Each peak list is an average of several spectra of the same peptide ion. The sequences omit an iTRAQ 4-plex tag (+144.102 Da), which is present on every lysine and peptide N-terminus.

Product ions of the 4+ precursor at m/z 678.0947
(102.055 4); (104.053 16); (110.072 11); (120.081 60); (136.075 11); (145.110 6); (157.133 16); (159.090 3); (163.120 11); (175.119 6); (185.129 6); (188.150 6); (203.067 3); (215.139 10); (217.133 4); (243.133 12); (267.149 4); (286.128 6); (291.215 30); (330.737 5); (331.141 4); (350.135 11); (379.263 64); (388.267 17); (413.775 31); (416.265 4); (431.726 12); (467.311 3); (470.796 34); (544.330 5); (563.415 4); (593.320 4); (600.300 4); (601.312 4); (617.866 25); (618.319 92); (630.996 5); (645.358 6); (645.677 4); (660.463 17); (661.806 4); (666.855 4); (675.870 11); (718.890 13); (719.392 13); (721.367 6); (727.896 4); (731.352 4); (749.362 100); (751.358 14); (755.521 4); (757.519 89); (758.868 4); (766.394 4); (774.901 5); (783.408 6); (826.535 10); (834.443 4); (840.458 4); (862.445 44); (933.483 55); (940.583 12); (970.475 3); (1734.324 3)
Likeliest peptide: TGLSDMLALESDFFNS[Phospho]PPKK (prob. 0.99)
PTMs: phosphorylation on S16; Chemical formula: C110[13C]9H190N26[15N]3O38PS; Intensity explained: 85%; Bonds covered: 11 of 19; From protein: RNA polymerase I-specific transcription initiation factor RRN3 (Rrn3, B2RS91); Residues: 27-46; Species: Mus musculus; Stretches of unproven order: T1-L3, S4-D5, L9-D12, F14-S16
What each peak is:
291.215,y1
563.415,y2
660.463,y3
330.737,y3++
757.519,y4
379.263,y4++
593.320,y7++
666.855,y8++
416.265,b3
618.319,b5
749.362,b6
862.445,b7
933.483,b8
826.535,y5-H3PO4
413.775,y5-H3PO4++
940.583,y6-H3PO4
470.796,y6-H3PO4++
544.330,y7-H3PO4++
617.866,y8-H3PO4++
718.890,y10-H3PO4++
758.868,y10-H2O++
783.408,y11-H3PO4++
731.352,b6-H2O
388.267,a3
721.367,a6
834.443,a7
157.133,int. LA-CO
185.129,int. LA
203.067,int. SD
215.139,int. LE-CO
243.133,int. LE
350.135,int. SDF
467.311,int. PPK
102.055,imm. E
104.053,imm. M
120.081,imm. F
145.110,tag ion
719.392,y10-H3PO4++ isotope

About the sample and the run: This one is from Mus musculus. Fragmentation used: HCD.